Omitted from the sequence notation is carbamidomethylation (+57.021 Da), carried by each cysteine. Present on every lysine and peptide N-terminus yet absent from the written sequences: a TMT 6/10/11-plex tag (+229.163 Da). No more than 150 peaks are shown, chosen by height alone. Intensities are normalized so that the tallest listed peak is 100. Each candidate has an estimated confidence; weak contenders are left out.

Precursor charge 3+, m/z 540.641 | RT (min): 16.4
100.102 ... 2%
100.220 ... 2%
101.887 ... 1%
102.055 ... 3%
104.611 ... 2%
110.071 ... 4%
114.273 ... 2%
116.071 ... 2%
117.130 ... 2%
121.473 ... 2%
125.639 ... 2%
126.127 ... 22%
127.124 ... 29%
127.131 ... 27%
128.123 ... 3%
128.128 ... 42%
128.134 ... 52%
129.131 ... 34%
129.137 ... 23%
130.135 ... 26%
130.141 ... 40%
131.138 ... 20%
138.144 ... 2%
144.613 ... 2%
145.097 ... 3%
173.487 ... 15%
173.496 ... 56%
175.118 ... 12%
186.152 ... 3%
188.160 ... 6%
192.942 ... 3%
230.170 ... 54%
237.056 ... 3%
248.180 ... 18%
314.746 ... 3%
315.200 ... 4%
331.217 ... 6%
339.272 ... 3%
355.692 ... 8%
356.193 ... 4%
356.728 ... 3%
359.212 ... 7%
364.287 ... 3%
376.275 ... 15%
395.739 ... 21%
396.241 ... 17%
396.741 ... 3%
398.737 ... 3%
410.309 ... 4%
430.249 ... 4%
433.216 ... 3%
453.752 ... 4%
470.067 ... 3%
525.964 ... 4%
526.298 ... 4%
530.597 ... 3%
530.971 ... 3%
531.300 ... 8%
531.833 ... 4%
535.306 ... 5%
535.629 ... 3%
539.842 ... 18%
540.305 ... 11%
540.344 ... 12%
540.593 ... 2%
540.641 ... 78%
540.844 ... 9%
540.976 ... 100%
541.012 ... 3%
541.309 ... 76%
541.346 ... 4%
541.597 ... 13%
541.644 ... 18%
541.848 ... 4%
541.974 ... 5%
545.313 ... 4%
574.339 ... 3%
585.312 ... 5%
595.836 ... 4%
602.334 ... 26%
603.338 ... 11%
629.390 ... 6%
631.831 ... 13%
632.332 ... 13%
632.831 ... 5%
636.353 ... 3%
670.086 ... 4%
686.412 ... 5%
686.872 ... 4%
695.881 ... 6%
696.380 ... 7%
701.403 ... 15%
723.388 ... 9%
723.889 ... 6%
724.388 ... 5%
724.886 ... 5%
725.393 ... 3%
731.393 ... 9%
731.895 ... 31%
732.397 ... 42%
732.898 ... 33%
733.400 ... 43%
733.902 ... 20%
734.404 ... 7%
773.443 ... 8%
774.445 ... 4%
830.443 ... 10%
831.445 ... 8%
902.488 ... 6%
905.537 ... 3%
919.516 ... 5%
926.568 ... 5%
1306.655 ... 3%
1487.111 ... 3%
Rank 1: EATAVESGNRK
How sure: near certain
Molecular formula: C62[13C]8H120N18[15N]2O23
Backbone bonds with an ion: 7 of 10
Measured neutral mass: 1618.901 Da
Order not fixed by the main ion series: S7-R10
Peak annotations:
102.055  imm E
126.127  reporter
127.124  reporter
127.131  reporter
128.123  reporter
128.128  reporter
128.134  reporter
129.131  reporter
129.137  reporter
130.135  reporter
130.141  reporter
131.138  reporter
230.170  tag ion
315.200  y3-NH3++
331.217  a1
359.212  b1
376.275  y1
395.739  y5++
396.241  y5++ iso1
396.741  y5++ iso2
430.249  b2
531.300  b3
540.641  precursor+++
540.976  precursor+++ iso1
541.309  precursor+++ iso2
541.644  precursor+++ iso3
545.313  y8++
574.339  a4
595.836  y9++
602.334  b4
603.338  b4 iso1
629.390  y3-NH3
686.412  y4-NH3
701.403  b5
773.443  y5-NH3
774.445  y5-NH3 iso1
830.443  b6
831.445  b6 iso1
902.488  y6-NH3
919.516  y6

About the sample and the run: Origin (species): Sus scrofa domesticus. Conditions of this sample: strain: Large White; material: myocardial tissue. Proteins were cut into peptides with trypsin. MS instrument: Orbitrap Fusion | fragmentation: HCD.